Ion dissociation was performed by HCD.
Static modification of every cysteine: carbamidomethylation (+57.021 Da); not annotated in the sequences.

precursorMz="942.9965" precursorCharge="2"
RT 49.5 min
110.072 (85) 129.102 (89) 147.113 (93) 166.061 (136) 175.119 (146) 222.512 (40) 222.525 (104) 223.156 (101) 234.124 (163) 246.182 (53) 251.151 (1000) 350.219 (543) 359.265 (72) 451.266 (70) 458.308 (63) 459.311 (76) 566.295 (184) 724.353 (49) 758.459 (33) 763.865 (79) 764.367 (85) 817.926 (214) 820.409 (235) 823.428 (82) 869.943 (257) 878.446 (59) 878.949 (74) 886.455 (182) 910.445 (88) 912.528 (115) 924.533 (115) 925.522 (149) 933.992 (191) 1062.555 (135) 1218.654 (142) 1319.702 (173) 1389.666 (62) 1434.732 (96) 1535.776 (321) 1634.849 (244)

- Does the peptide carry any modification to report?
  No, there is none to report.

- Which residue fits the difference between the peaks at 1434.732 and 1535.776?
  Gap 101.044: threonine (T), residue mass 101.048.

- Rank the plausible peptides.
  LHVTDTGVGMTREELVK - 0.99

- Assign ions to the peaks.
  b2 251.151, b3 350.219, y14 1535.776, b16 2+ 869.943, y15 1634.849, b15 2+ 820.409, y15 2+ 817.926, parent-H2O 2+ 933.992, b5 566.295, y16 2+ 886.455, y12 1319.702, y11 1218.654, y9 1062.555, a2 223.156, y13 1434.732, y1 147.113, y1-H2O 129.102, b14 2+ M+1 764.367, imm(H) 110.072, b8 823.428, b14 2+ 763.865, y3 359.265, b4 451.266, y2 246.182